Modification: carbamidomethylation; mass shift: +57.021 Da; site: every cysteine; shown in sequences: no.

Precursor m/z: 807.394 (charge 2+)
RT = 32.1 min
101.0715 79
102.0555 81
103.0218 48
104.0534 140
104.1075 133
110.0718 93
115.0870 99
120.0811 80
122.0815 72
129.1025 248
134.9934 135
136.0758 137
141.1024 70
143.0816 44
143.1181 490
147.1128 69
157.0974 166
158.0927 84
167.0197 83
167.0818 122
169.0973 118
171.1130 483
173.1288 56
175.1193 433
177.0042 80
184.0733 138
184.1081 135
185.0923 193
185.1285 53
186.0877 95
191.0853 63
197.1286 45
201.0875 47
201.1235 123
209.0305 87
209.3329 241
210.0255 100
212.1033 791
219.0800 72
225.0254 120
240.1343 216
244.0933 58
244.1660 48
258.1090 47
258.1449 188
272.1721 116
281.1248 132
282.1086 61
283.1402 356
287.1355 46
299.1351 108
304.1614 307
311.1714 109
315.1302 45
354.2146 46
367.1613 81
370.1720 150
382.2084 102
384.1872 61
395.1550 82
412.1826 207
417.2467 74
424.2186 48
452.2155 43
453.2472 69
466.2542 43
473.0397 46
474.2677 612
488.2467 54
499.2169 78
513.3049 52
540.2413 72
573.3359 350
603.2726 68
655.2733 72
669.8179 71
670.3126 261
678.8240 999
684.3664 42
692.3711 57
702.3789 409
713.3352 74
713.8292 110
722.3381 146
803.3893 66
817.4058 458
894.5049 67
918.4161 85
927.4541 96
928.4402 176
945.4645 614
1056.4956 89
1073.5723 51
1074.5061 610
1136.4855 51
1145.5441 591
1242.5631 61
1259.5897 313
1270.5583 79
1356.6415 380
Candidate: GLSPNAEQDEVGIER (confidence 99%)
Bonds covered: 13 of 14
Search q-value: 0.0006
Observed mass: 1612.773 Da
Assignments: y12++ (678.8240); internal-PN (212.1033); y8 (945.4645); y4 (474.2677); y9 (1074.5061); y10 (1145.5441); a2 (143.1181); b2 (171.1130); y7 (817.4058); y1 (175.1193); y6 (702.3789); y12 (1356.6415); internal-PNA (283.1402); y5 (573.3359); y11 (1259.5897); y2 (304.1614); y12-NH3++ (670.3126); internal-VG-CO (129.1025); b3-H2O (240.1343); internal-PNAE (412.1826); internal-SP (185.0923); b3 (258.1449); y8-NH3 (928.4402); internal-VG (157.0974); internal-SPNA (370.1720); y13++ (722.3381); internal-PN-CO (184.1081); internal-SPN-H2O (281.1248); internal-LS (201.1235); internal-SP-H2O (167.0818); y13-NH3++ (713.8292); internal-SPN (299.1351); y8-H2O (927.4541); internal-NA (186.0877); y9-H2O (1056.4956); y1-NH3 (158.0927); E immonium (102.0555); Q immonium (101.0715); y3 (417.2467); y13-H2O++ (713.3352); internal-PNAEQ (540.2413); internal-PNAEQD (655.2733); y12-H2O++ (669.8179); y11-NH3 (1242.5631); internal-QD (244.0933); internal-LS-CO (173.1288); internal-AE (201.0875); internal-EQ (258.1090); y2-NH3 (287.1355); internal-NAE (315.1302); b5-NH3 (452.2155); y6-H2O (684.3664)

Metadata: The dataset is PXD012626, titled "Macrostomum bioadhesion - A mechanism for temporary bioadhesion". The sample was taken from Macrostomum lignano. Experimental condition: strain: DV1. Digestion protease: trypsin. Instrument used: Q Exactive. Fragmentation used: HCD.